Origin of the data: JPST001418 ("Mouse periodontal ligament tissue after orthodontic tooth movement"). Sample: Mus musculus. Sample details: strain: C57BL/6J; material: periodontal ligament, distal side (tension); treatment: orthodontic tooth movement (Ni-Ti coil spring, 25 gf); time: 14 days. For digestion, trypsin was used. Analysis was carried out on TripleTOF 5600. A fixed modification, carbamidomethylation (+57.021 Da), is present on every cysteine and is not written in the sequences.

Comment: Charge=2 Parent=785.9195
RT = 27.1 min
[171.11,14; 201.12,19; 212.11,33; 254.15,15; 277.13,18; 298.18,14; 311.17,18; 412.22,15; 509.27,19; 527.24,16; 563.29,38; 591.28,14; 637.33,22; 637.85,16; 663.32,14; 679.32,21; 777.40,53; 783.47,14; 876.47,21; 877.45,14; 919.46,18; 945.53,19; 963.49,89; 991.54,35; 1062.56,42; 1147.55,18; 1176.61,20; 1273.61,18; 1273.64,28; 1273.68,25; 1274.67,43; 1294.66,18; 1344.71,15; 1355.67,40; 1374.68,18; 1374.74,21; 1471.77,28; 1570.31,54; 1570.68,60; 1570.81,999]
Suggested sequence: VPTPNVSIVDLTCR
Confidence in the match: near certain, 98%
Runners-up: none
Elemental formula: C67H115N19O22S; Calculated monoisotopic mass: 1569.8185 Da; Intensity explained: 18%; Source protein: Glyceraldehyde-3-phosphate dehydrogenase (Gapdhrt2, A0A1D5RLD8); Location: 233-246; Protein's organism: Mus musculus
Fragment ions:
[171.11,14 [unassigned]; 201.12,19 [unassigned]; 212.11,33 [unassigned]; 254.15,15 [unassigned]; 277.13,18 [unassigned]; 298.18,14 [b(3)]; 311.17,18 [unassigned]; 412.22,15 [unassigned]; 509.27,19 [b(5)]; 527.24,16 [unassigned]; 563.29,38 [unassigned]; 591.28,14 [unassigned]; 637.33,22 [y(11)^2]; 637.85,16 [unassigned]; 663.32,14 [unassigned]; 679.32,21 [unassigned]; 777.40,53 [parent-NH3^2]; 783.47,14 [unassigned]; 876.47,21 [y(7)]; 877.45,14 [unassigned]; 919.46,18 [unassigned]; 945.53,19 [unassigned]; 963.49,89 [y(8)]; 991.54,35 [unassigned]; 1062.56,42 [y(9)]; 1147.55,18 [unassigned]; 1176.61,20 [y(10)]; 1273.61,18 [unassigned]; 1273.64,28 [y(11)]; 1273.68,25 [unassigned]; 1274.67,43 [unassigned]; 1294.66,18 [unassigned]; 1344.71,15 [unassigned]; 1355.67,40 [unassigned]; 1374.68,18 [y(12)]; 1374.74,21 [unassigned]; 1471.77,28 [y(13)]; 1570.31,54 [unassigned]; 1570.68,60 [unassigned]; 1570.81,999 [unassigned]]